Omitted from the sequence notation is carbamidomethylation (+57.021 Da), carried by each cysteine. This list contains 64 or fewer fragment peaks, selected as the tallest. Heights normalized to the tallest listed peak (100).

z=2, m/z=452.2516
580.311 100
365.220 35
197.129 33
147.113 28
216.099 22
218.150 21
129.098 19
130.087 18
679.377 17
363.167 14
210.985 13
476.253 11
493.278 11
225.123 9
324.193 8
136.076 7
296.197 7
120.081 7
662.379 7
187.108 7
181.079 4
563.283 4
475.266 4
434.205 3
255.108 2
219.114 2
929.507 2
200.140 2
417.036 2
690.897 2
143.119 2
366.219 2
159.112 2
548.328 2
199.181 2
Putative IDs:
  [Gln->pyro-Glu]-QLVSQFAK (high)
Modifications: cyclisation to pyroglutamate on the N-terminus
Molecular formula: C42H66N10O12
Calculated monoisotopic mass: 902.4862 Da
Error: +2.7 ppm
Bonds covered: 6 of 7
Source protein: Large ribosomal subunit protein uL4 (rplD, Q57CQ9)
Protein positions: 137-144
Taxon: Brucella abortus
Precursor neutral mass: 902.489 Da
Stretches of unproven order: Q1-L2
Fragment ions: 580.311 (y5) | 365.220 (y3) | 197.129 (a2) | 147.113 (y1) | 216.099 (SQ internal) | 218.150 (y2) | 130.087 (y1-NH3) | 679.377 (y6) | 363.167 (SQF internal) | 476.253 (y4-NH3) | 493.278 (y4) | 225.123 (b2) | 324.193 (b3) | 296.197 (a3) | 120.081 (imm. F) | 187.108 (VS internal) | 563.283 (y5-NH3) | 475.266 (y4-H2O) | 434.205 (SQFA internal) | 219.114 (FA internal) | 200.140 (y2-H2O) | 159.112 (VS-CO internal)

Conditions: The sample was prepared from Brucella abortus. Sample conditions: strain: 104-M; material: cells. Protease: trypsin. Acquisition instrument: Q Exactive.